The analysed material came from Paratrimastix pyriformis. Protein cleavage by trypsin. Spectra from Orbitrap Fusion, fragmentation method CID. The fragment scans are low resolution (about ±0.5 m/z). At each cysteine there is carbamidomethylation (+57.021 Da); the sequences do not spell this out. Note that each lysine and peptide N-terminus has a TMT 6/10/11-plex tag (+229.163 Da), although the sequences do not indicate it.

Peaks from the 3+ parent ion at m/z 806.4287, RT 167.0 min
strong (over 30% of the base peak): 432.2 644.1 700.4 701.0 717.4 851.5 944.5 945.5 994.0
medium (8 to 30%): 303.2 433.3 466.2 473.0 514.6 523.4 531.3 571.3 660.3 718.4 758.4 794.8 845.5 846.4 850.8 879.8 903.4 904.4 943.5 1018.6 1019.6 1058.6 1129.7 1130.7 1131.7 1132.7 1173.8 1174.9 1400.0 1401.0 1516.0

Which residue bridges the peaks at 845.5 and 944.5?
The gap is 99.0, which matches valine (V), residue mass 99.1.

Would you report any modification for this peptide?
No, none to report.

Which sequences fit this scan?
{"PNYVAAVTQLIDWGEVEQR": 0.99}

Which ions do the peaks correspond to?
303.2 [y2], 432.2 [y3], 433.3 [y3 isotope], 473.0 [b7++], 523.4 [b8++], 531.3 [y4], 644.1 [b10++], 660.3 [y5], 700.4 [b11++], 717.4 [y6], 718.4 [y6 isotope], 758.4 [b12++], 845.5 [b6], 850.8 [b13++], 879.8 [b14++], 903.4 [y7], 904.4 [y7 isotope], 944.5 [b7], 945.5 [b7 isotope], 994.0 [b16++], 1018.6 [y8], 1019.6 [y8 isotope]

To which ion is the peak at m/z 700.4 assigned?
At m/z 700.4 the ion is b11++, which denotes the first 11 residues (PNYVAAVTQLI), charge 2+.